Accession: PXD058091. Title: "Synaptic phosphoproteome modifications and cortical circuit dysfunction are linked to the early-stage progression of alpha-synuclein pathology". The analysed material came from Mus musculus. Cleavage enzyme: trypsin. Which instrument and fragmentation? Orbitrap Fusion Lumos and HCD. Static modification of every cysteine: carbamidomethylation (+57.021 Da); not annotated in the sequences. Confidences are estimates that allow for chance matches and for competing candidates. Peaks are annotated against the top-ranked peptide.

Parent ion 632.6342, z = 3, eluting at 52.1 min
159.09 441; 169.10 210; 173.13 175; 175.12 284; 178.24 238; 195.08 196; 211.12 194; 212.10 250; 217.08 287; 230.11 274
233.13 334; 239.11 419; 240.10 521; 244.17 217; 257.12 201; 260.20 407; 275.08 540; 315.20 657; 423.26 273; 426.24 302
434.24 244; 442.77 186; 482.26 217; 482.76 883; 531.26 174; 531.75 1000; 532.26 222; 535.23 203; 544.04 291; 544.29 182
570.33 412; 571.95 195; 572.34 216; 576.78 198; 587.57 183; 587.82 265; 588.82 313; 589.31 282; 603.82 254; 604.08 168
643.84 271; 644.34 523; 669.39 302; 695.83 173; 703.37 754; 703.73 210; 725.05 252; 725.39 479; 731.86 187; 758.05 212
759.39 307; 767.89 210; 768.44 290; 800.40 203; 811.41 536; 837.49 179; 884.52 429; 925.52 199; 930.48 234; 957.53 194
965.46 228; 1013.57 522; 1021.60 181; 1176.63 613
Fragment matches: 703.37: y11++; 315.20: internal SKV; 1176.63: y9; 275.08: b2; 811.41: y13++; 644.34: y10-NH3++; 1013.57: y8; 884.52: y7; 570.33: y4; 260.20: y2; 588.82: y9++; 759.39: y12-NH3++; 669.39: y5; 423.26: y3; 643.84: y10-H2O++; 767.89: y12++; 442.77: y7++
Sequence: NCSETQYESKVFYLK
Posterior probability: 99%
PTMs: only the fixed ones
Theoretical neutral mass: 1894.8771 Da
Share of listed intensity explained: 36%
Cleavages seen: 10 of 14
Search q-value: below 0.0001
Protein match: 14-3-3 protein gamma (Ywhag, P61982)
Order not fixed by the main ion series: N1-C2, T5-Q6, S9-K10, L14-K15